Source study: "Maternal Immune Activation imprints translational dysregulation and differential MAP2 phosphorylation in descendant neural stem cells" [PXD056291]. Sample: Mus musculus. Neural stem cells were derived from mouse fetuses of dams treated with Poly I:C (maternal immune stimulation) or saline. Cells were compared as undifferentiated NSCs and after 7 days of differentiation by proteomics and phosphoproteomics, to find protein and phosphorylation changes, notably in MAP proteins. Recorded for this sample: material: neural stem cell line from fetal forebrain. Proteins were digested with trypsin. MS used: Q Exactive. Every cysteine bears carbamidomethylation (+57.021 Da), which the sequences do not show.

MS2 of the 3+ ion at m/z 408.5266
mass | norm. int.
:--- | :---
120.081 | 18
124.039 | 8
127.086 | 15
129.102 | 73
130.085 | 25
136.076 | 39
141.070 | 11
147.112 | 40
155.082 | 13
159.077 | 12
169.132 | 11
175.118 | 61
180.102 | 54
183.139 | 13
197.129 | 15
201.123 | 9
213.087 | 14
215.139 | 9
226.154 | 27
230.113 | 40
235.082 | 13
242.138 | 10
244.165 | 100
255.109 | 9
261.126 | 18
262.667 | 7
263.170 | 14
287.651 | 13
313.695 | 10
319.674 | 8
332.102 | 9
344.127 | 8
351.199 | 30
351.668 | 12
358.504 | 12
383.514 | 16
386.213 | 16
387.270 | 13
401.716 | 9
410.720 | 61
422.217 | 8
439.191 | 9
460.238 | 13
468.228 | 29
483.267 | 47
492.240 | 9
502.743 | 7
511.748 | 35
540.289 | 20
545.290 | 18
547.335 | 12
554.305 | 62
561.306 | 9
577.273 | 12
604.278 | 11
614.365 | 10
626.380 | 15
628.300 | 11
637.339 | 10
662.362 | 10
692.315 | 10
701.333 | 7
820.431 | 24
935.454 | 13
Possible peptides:
1) GGSSDGTDRFPK (prob. 99%)
Error: +0.1 ppm; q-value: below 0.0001; From protein: Transcriptional regulator ATRX (Atrx, Q61687); Protein's organism: Mus musculus; Observed mass: 1222.558 Da; Order not shown by the fragments: G1-S3, G6-T7, R9-F10
Identified fragments:
m/z 244.165: y2
m/z 129.102: y1-H2O
m/z 410.720: y7++
m/z 147.112: y1
m/z 511.748: y9++
m/z 468.228: y8++
m/z 226.154: y2-H2O
m/z 130.085: y1-NH3
m/z 820.431: y7
m/z 120.081: imm F
m/z 935.454: y8
m/z 547.335: y4
m/z 662.362: y5
m/z 401.716: y7-H2O++
m/z 502.743: y9-H2O++